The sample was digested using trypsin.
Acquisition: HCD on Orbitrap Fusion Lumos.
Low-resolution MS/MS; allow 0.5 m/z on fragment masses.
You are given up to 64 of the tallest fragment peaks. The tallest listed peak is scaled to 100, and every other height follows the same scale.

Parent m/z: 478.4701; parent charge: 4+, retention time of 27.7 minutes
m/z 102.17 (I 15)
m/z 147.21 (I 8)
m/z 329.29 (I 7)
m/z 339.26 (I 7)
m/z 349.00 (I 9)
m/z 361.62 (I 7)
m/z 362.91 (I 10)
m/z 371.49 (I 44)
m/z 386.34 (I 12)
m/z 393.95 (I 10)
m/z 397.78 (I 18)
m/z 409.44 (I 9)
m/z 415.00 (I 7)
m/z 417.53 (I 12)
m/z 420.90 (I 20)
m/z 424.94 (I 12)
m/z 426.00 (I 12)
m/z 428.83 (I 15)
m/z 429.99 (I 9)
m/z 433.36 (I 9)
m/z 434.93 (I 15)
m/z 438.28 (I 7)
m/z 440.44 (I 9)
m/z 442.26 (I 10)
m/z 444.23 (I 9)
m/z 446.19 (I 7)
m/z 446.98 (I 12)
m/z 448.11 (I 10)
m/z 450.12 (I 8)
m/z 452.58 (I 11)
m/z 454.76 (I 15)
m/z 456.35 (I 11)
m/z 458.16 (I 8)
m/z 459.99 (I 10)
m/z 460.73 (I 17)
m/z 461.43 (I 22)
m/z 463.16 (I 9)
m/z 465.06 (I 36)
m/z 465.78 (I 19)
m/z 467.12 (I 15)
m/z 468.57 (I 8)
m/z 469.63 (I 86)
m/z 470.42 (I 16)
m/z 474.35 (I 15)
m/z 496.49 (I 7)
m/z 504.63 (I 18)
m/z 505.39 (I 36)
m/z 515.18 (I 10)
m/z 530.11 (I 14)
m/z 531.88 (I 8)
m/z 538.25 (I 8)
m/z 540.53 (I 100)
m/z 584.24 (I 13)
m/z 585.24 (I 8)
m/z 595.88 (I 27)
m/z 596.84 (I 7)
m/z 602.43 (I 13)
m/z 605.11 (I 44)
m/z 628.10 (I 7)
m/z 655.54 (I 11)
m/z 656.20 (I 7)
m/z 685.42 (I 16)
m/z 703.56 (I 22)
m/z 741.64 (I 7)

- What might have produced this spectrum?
  KGAEESTEASSQEHQHR
Confidence: almost certain

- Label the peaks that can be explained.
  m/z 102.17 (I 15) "unknown"
m/z 147.21 (I 8) "unknown"
m/z 329.29 (I 7) "unknown"
m/z 339.26 (I 7) "unknown"
m/z 349.00 (I 9) "unknown"
m/z 361.62 (I 7) "unknown"
m/z 362.91 (I 10) "unknown"
m/z 371.49 (I 44) "unknown"
m/z 386.34 (I 12) "b4"
m/z 393.95 (I 10) "unknown"
m/z 397.78 (I 18) "unknown"
m/z 409.44 (I 9) "unknown"
m/z 415.00 (I 7) "unknown"
m/z 417.53 (I 12) "unknown"
m/z 420.90 (I 20) "unknown"
m/z 424.94 (I 12) "unknown"
m/z 426.00 (I 12) "unknown"
m/z 428.83 (I 15) "unknown"
m/z 429.99 (I 9) "unknown"
m/z 433.36 (I 9) "unknown"
m/z 434.93 (I 15) "unknown"
m/z 438.28 (I 7) "unknown"
m/z 440.44 (I 9) "y3"
m/z 442.26 (I 10) "unknown"
m/z 444.23 (I 9) "unknown"
m/z 446.19 (I 7) "unknown"
m/z 446.98 (I 12) "unknown"
m/z 448.11 (I 10) "unknown"
m/z 450.12 (I 8) "unknown"
m/z 452.58 (I 11) "unknown"
m/z 454.76 (I 15) "unknown"
m/z 456.35 (I 11) "unknown"
m/z 458.16 (I 8) "unknown"
m/z 459.99 (I 10) "unknown"
m/z 460.73 (I 17) "unknown"
m/z 461.43 (I 22) "y7(2+)"
m/z 463.16 (I 9) "unknown"
m/z 465.06 (I 36) "unknown"
m/z 465.78 (I 19) "unknown"
m/z 467.12 (I 15) "unknown"
m/z 468.57 (I 8) "unknown"
m/z 469.63 (I 86) "unknown"
m/z 470.42 (I 16) "unknown"
m/z 474.35 (I 15) "unknown"
m/z 496.49 (I 7) "unknown"
m/z 504.63 (I 18) "unknown"
m/z 505.39 (I 36) "unknown"
m/z 515.18 (I 10) "b5"
m/z 530.11 (I 14) "unknown"
m/z 531.88 (I 8) "unknown"
m/z 538.25 (I 8) "unknown"
m/z 540.53 (I 100) "y9(2+)"
m/z 584.24 (I 13) "b6-H2O"
m/z 585.24 (I 8) "unknown"
m/z 595.88 (I 27) "unknown"
m/z 596.84 (I 7) "unknown"
m/z 602.43 (I 13) "b6"
m/z 605.11 (I 44) "y10(2+)"
m/z 628.10 (I 7) "unknown"
m/z 655.54 (I 11) "y11(2+)"
m/z 656.20 (I 7) "unknown"
m/z 685.42 (I 16) "unknown"
m/z 703.56 (I 22) "unknown"
m/z 741.64 (I 7) "unknown"

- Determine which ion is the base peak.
  Identity of m/z 540.53: y9(2+) - the last 9 residues (ASSQEHQHR), charge 2+.

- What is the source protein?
  Coiled-coil domain-containing protein R3HCC1L (R3hcc1l, Q8BJM3), residues 109 to 125.